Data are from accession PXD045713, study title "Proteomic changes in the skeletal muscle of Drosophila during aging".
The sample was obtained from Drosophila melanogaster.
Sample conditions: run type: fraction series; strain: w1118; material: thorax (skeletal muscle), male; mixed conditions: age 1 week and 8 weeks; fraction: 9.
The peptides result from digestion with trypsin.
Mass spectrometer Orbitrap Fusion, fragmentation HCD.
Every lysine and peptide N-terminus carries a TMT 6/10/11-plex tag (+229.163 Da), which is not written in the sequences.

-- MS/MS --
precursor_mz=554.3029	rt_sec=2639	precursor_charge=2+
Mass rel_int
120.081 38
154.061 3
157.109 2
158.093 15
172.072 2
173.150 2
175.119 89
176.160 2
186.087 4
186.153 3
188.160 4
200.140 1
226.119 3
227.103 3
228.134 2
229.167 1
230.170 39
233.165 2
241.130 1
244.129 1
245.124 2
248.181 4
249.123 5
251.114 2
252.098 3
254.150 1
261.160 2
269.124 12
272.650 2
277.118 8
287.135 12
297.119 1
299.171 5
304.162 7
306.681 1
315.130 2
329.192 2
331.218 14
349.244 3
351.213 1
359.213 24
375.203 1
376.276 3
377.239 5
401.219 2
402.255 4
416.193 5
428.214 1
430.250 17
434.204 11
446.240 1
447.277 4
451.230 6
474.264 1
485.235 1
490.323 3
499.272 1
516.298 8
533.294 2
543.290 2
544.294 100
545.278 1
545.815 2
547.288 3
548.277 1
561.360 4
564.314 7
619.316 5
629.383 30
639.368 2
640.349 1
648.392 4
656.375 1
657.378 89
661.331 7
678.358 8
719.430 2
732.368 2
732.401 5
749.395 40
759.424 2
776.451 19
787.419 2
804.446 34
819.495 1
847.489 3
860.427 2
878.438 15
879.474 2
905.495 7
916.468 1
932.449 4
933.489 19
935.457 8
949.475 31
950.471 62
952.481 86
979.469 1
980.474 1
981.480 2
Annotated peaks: 120.081 [Imm-F]; 157.109 [y1-H2O]; 158.093 [y1-NH3]; 175.119 [y1]; 186.087 [int(AN)]; 200.140 [int(NI-CO)]; 228.134 [int(NI)]; 230.170 [tag ion]; 233.165 [int(IF-CO)]; 249.123 [int(FE-CO)]; 261.160 [int(IF)]; 277.118 [int(FE)]; 287.135 [y2-NH3]; 299.171 [int(ANI)]; 304.162 [y2]; 331.218 [a1]; 359.213 [b1]; 375.203 [y6(2+)]; 402.255 [a2]; 430.250 [b2]; 434.204 [y3-NH3]; 446.240 [int(ANIF)]; 451.230 [y3]; 516.298 [a3]; 544.294 [b3]; 547.288 [y4-NH3]; 564.314 [y4]; 629.383 [a4]; 639.368 [b4-H2O]; 640.349 [b4-NH3]; 657.378 [b4]; 661.331 [y5-NH3]; 678.358 [y5]; 732.368 [y6-NH3]; 749.395 [y6]; 787.419 [b5-NH3]; 804.446 [b5]; 905.495 [a6]; 916.468 [b6-NH3]; 933.489 [b6]
Putative peptide: EANIFER 50%; alternatively EANLFER 50%
Likely interfering peptide: FLASAGASR, 2+, precursor 554.82. Ions: 490.323 [b2]; 548.277 [y6]; 561.360 [b3]; 619.316 [y7]; 648.392 [b4]; 719.430 [b5]; 732.401 [y8]; 776.451 [b6]; 847.489 [b7]